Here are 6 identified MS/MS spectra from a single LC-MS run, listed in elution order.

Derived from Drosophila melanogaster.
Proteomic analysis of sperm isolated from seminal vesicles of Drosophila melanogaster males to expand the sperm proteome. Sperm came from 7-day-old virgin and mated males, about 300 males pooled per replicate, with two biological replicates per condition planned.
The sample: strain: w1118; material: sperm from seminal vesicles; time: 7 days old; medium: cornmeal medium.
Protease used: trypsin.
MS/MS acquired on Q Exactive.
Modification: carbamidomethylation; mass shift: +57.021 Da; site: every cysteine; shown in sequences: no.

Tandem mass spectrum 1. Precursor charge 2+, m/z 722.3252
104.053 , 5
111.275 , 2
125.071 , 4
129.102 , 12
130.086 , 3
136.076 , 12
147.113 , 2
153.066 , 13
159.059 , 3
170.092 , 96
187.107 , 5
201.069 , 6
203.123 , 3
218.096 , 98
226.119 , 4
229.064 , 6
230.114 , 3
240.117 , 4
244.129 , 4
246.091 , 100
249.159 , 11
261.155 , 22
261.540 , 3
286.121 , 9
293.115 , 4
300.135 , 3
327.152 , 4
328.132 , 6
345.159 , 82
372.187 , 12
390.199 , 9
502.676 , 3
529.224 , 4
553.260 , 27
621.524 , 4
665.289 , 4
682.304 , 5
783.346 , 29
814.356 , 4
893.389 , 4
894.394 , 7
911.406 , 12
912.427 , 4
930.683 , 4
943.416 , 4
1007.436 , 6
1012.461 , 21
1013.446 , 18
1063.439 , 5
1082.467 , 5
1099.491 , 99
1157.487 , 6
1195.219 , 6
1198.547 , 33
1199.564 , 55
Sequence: NMVSTQTEYENK
Match probability: 0.99
Error: +0.8 ppm
Backbone bonds with an ion: 10 of 11
Species: Drosophila melanogaster
Matched peaks: 104.053 imm(M), 129.102 y1-18, 130.086 y1-17, 136.076 imm(Y), 147.113 y1, 187.107 VS internal, 218.096 a2, 229.064 b2-17, 230.114 TQ internal, 244.129 y2-17, 246.091 b2, 261.155 y2, 293.115 EY internal, 327.152 b3-18, 328.132 b3-17, 345.159 b3, 372.187 y3-18, 390.199 y3, 553.260 y4, 682.304 y5, 783.346 y6, 893.389 y7-18, 894.394 y7-17, 911.406 y7, 1012.461 y8, 1082.467 y9-17, 1099.491 y9, 1198.547 y10

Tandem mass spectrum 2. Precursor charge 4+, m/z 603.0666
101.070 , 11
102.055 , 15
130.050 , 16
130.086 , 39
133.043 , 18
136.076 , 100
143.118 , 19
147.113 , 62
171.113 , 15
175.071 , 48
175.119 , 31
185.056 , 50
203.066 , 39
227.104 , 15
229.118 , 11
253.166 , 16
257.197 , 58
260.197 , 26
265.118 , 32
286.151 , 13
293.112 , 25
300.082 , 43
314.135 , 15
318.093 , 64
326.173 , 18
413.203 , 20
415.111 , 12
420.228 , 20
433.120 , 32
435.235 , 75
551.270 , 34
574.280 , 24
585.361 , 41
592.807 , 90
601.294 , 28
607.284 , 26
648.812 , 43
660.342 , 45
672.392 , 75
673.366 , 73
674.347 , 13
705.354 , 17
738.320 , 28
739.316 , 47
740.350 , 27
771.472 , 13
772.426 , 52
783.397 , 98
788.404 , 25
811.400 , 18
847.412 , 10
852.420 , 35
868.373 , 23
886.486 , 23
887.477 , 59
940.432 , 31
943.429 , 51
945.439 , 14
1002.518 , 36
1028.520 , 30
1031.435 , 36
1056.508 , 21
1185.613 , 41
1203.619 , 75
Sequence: ERPDLEAEKNNLIVQGADNKR
Match probability: 0.99
Error: -1.5 ppm
Backbone bonds with an ion: 10 of 20
Species: Drosophila melanogaster
Matched peaks: 101.070 imm(Q), 102.055 a1, 175.119 y1, 286.151 b2, 435.235 y8-18^2, 648.812 b11^2, 660.342 y6, 705.354 b12^2, 740.350 b6, 783.397 a7, 788.404 y7, 811.400 b7, 887.477 y8, 940.432 b8
Further peaks fit a co-eluting peptide: DSDDVSPEVLK/2 at m/z 602.29, with 147.113 y1, 203.066 b2, 260.197 y2, 318.093 b3, 433.120 b4, 585.361 y5, 672.392 y6, 886.486 y8

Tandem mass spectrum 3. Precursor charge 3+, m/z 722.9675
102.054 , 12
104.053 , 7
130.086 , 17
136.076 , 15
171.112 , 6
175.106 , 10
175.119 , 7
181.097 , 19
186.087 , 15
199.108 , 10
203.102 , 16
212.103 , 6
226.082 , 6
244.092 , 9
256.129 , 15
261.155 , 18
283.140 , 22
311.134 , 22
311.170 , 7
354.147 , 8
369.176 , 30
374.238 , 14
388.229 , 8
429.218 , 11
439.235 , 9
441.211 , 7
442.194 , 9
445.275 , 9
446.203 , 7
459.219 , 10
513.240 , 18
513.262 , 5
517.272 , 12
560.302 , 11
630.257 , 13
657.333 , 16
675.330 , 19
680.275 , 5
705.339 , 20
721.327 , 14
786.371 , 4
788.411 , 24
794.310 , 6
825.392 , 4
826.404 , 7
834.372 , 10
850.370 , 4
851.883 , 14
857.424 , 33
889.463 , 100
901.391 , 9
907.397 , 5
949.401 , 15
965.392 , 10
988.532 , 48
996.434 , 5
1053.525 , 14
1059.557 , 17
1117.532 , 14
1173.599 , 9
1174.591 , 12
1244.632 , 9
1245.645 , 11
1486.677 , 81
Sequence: (pyro)-QGAAYNENEELDEGM(ox)ENVR
Match probability: 0.90
Error: -0.0 ppm
Backbone bonds with an ion: 7 of 18
Species: Drosophila melanogaster
Matched peaks: 102.054 imm(E), 104.053 imm(M), 136.076 imm(Y), 175.119 y1, 212.103 a3, 283.140 a4, 311.134 b4, 388.229 y3, 517.272 y4, 657.333 y6-64, 721.327 y6, 786.371 y7-64, 850.370 y7, 965.392 y8
Further peaks fit a co-eluting peptide: TTANAVTLDDALGGK/2 at m/z 723.88, with 203.102 b2, 261.155 y3, 374.238 y4, 445.275 y5, 459.219 b5, 560.302 y6, 675.330 y7, 788.411 y8, 889.463 y9, 988.532 y10

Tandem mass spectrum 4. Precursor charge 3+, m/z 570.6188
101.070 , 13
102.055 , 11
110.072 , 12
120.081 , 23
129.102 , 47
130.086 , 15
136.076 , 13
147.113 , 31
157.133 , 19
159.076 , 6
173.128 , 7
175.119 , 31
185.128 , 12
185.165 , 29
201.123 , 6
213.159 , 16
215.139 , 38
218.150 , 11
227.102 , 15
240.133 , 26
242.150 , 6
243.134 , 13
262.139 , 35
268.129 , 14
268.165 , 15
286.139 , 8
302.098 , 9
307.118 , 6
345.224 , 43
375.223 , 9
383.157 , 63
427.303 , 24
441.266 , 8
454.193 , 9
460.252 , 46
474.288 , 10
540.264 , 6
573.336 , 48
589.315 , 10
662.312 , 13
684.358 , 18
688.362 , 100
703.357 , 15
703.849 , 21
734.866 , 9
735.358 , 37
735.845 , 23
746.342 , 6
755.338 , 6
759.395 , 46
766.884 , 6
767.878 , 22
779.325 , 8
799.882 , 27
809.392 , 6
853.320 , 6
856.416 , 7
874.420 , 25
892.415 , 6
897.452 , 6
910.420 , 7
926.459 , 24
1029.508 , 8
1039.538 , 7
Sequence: IEM(ox)NDNFLKDVIDK
Match probability: 0.90
Error: +0.2 ppm
Backbone bonds with an ion: 6 of 13
Species: Drosophila melanogaster
Matched peaks: 102.055 imm(E), 120.081 imm(F), 129.102 y1-18, 130.086 y1-17, 147.113 y1, 215.139 a2, 243.134 b2, 262.139 y2, 375.223 y3, 474.288 y4, 589.315 y5

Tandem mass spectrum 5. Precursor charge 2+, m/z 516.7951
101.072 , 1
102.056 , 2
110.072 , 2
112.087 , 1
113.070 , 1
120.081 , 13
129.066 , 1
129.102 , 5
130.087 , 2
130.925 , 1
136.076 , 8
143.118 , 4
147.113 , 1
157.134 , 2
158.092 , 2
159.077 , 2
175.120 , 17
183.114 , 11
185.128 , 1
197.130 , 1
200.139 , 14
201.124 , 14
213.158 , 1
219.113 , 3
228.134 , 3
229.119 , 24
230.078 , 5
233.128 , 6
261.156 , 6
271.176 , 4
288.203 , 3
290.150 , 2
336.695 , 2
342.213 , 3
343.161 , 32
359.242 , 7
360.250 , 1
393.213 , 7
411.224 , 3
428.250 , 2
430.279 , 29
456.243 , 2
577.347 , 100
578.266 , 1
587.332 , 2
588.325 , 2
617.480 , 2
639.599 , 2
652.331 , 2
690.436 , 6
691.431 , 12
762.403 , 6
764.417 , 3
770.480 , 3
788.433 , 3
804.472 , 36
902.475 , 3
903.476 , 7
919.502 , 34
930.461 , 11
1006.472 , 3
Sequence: IDNIFAALR
Match probability: 0.99
Error: -0.7 ppm
Backbone bonds with an ion: 8 of 8
Species: Drosophila melanogaster
Matched peaks: 112.087 imm(R-17), 120.081 imm(F), 157.134 AL-28 internal, 158.092 y1-17, 175.120 y1, 185.128 AL internal, 200.139 NI-28 internal, 201.124 a2, 219.113 FA internal, 228.134 NI internal, 229.119 b2, 230.078 DN internal, 271.176 y2-17, 288.203 y2, 290.150 FAA internal, 342.213 y3-17, 343.161 b3, 359.242 y3, 428.250 a4, 430.279 y4, 456.243 b4, 577.347 y5, 690.436 y6, 804.472 y7, 902.475 y8-17, 919.502 y8

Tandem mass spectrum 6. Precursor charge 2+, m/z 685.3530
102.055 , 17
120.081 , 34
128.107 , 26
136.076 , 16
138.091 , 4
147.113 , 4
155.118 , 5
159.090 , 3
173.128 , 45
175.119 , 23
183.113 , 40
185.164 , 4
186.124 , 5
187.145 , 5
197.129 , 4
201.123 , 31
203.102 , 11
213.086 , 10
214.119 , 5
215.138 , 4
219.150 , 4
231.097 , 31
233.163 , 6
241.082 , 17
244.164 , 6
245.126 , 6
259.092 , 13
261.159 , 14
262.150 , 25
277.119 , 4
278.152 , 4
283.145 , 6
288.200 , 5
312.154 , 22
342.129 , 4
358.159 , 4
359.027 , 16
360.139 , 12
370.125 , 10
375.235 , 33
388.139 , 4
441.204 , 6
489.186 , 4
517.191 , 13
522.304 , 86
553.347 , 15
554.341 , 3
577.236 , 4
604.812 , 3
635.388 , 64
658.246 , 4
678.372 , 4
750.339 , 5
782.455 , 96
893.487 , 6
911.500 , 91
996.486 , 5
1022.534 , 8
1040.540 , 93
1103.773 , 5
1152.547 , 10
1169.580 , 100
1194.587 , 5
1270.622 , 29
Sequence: VTEEEFLFLSR
Match probability: 0.99
Error: -0.8 ppm
Backbone bonds with an ion: 10 of 10
Species: Drosophila melanogaster
Matched peaks: 102.055 imm(E), 120.081 imm(F), 173.128 a2, 175.119 y1, 183.113 b2-18, 201.123 b2, 203.102 TE-28 internal, 213.086 TE-18 internal, 231.097 TE internal, 233.163 FL-28 internal, 241.082 EE-18 internal, 245.126 y2-17, 259.092 EE internal, 261.159 FL internal, 262.150 y2, 277.119 EF internal, 312.154 b3-18, 342.129 TEE-18 internal, 360.139 TEE internal, 375.235 y3, 522.304 y4, 635.388 y5, 782.455 y6, 893.487 y7-18, 911.500 y7, 1022.534 y8-18, 1040.540 y8, 1152.547 y9-17, 1169.580 y9, 1270.622 y10